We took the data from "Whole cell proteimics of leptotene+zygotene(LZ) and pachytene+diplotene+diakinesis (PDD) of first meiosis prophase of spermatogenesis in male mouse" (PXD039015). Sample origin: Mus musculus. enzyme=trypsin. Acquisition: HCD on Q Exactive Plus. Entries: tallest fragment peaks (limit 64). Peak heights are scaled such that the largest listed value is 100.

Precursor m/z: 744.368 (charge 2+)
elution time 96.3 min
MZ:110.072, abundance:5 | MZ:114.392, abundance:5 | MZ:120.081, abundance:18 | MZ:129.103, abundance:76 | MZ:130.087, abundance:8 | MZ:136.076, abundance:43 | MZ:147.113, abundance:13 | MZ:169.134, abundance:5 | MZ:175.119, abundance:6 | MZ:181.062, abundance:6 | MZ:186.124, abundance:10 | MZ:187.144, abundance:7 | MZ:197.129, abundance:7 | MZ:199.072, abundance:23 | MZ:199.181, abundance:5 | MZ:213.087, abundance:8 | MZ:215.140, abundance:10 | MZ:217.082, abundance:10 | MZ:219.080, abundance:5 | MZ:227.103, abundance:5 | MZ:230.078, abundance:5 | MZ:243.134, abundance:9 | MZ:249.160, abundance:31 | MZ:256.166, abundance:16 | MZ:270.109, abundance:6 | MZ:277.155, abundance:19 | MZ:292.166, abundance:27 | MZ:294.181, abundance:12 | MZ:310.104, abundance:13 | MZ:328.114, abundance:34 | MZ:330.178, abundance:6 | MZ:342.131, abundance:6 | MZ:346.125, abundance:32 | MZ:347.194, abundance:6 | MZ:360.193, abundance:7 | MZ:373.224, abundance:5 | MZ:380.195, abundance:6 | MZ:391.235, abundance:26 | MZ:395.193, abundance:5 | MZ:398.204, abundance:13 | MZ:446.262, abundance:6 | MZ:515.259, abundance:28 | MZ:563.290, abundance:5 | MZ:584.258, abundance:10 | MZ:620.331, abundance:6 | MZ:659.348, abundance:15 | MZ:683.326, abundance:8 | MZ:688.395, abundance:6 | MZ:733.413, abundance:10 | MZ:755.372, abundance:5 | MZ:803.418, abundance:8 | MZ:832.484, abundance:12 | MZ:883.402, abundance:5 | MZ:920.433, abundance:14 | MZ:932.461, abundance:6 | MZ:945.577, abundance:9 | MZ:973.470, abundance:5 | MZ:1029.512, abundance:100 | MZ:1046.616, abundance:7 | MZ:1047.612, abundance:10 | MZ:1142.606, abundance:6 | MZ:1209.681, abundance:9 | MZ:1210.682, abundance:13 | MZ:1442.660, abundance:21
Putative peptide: ESELPEDLEVAEK
Confidence: fairly high
Other possibilities: none
Molecular formula: C63H102N14O27 | Bonds covered: 9 of 12 | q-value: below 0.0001 | Protein: E3 ubiquitin-protein ligase UBR2 (Ubr2, Q6WKZ8) | Location: 211-223 | Organism: Mus musculus | Observed mass: 1486.721 Da | Order taken from the database: E1-S2, L8-E9, A11-E12
Annotated peaks: 147.113: y1, 347.194: y3, 446.262: y4, 688.395: y6, 803.418: y7, 932.461: y8, 1029.512: y9, 515.259: y9++, 1142.606: y10, 217.082: b2, 346.125: b3, 129.103: y1-H2O, 130.087: y1-NH3, 563.290: y10-NH3++, 199.072: b2-H2O, 328.114: b3-H2O, 342.131: internal PED, 584.258: internal PEDLE, 683.326: internal PEDLEV